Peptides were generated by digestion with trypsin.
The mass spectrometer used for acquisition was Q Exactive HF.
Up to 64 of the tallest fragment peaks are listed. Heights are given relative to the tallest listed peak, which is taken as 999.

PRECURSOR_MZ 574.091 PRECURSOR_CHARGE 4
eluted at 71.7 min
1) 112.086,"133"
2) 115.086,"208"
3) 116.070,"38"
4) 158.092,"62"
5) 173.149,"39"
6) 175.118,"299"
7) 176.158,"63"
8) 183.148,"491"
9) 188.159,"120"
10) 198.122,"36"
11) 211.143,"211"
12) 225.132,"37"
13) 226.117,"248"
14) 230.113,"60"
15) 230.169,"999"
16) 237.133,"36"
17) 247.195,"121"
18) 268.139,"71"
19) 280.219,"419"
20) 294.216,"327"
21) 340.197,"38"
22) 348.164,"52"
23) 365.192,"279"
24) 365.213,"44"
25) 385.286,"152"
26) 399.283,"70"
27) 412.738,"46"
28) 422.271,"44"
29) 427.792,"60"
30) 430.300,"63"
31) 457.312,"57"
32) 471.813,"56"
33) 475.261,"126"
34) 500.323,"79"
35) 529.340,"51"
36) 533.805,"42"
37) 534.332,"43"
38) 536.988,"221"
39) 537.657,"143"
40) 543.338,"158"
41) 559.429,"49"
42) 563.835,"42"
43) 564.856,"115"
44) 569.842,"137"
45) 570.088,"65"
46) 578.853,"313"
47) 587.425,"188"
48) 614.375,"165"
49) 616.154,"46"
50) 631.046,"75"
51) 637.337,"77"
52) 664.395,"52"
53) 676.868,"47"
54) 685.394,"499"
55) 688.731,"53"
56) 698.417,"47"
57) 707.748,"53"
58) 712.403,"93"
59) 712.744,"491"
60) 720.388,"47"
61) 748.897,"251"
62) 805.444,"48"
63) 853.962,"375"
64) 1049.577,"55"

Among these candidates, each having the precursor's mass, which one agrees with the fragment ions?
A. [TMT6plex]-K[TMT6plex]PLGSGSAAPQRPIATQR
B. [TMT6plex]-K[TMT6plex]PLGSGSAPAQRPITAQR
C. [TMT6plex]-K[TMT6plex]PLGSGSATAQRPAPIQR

The peptide is [TMT6plex]-K[TMT6plex]PLGSGSAAPQRPIATQR (A). The b and y ion matches total 18 for A, 16 for B and 13 for C.

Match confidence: 99%
Fragment assignments: 175.118 [y1] | 475.261 [y4] | 685.394 [y6] | 533.805 [y9++] | 676.868 [y13++] | 720.388 [y14++] | 748.897 [y15++] | 805.444 [y16++] | 853.962 [y17++] | 587.425 [b1] | 294.216 [b1++] | 399.283 [b3++] | 427.792 [b4++] | 543.338 [b7++] | 578.853 [b8++] | 614.375 [b9++] | 536.988 [b12+++] | 664.395 [b16+++] | 158.092 [y1-NH3] | 412.738 [y7-NH3++] | 1049.577 [y9-NH3] | 534.332 [b7-H2O++] | 559.429 [a1] | 230.113 [int. SAA] | 112.086 [imm. R-NH3] | 230.169 [cleaved tag]